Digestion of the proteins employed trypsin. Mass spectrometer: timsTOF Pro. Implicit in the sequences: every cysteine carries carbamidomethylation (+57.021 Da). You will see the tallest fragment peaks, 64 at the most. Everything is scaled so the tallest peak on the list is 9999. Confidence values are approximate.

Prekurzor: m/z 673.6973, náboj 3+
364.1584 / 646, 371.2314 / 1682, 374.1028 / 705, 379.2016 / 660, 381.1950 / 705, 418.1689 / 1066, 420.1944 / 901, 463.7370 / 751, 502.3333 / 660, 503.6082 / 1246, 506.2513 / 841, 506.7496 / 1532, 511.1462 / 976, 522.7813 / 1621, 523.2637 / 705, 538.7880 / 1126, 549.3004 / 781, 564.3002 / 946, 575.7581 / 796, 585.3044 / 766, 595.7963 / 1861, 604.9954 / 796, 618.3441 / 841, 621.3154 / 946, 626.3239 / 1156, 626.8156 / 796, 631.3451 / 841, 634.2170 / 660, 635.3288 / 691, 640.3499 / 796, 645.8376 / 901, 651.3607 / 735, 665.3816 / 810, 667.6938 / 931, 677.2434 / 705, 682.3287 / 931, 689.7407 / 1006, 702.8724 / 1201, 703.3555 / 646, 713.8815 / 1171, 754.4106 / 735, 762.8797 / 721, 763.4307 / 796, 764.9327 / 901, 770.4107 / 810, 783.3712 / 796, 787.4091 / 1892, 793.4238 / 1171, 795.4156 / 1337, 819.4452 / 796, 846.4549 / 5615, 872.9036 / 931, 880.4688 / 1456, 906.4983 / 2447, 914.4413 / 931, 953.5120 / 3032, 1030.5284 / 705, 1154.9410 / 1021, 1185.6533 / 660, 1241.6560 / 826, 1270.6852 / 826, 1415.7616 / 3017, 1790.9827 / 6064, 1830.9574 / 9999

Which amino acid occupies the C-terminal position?
The residue is lysine (K).

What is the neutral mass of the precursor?
By the relation M = (m/z − 1.00728) × 3, M is 2018.070 Da.

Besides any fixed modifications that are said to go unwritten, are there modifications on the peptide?
Modifications to report: none.

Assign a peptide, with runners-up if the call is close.
1. IDVYINERPGVNFLEIK - 99%

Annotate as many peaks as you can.
371.2314 → y3-H2O
502.3333 → y4
651.3607 → y11++
667.6938 → precursor-H2O+++
763.4307 → y6
764.9327 → y13++
846.4549 → y14++
880.4688 → b15++
953.5120 → y16++
1415.7616 → y12
1790.9827 → y15

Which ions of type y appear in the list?
y4, y6, y11, y12, y13, y14, y15 and y16.

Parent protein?
Inter-alpha-trypsin inhibitor heavy chain H3-like (LOC110528433, A0A8C7NZF6, Oncorhynchus mykiss), residues 171 to 187; it is shared, with other genes numbering 1.

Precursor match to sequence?
Theoretical m/z = 673.7018, thus error = -6.7 ppm.